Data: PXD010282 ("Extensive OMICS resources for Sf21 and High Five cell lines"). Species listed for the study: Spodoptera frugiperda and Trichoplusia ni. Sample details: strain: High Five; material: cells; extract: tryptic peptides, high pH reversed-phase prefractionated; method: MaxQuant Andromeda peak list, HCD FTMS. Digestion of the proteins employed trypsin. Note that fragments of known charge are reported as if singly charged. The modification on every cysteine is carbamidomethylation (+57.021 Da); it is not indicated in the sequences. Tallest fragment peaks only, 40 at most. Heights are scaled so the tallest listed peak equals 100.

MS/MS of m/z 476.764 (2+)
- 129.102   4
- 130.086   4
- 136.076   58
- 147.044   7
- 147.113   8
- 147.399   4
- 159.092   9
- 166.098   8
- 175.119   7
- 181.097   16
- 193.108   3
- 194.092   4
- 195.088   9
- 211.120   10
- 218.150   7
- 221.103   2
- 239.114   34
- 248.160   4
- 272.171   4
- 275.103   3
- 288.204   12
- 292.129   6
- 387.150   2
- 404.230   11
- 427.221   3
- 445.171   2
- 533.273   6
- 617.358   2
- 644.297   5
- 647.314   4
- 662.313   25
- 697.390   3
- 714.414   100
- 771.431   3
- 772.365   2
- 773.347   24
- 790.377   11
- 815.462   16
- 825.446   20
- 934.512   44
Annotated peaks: y6 = 714.414, b2 = 239.114, y7 = 815.462, y2 = 288.204, a2 = 211.120, y1 = 175.119, b6-H2O = 647.314, y6-NH3 = 697.390, int(PLSE) = 427.221, b2-H2O = 221.103, y5 = 617.358
Potential peptides:
1. HTPLSEIR - 0.99
PTMs: none; Molecular formula: C41H69N13O13; Order not fixed by the main ion series: L4-E6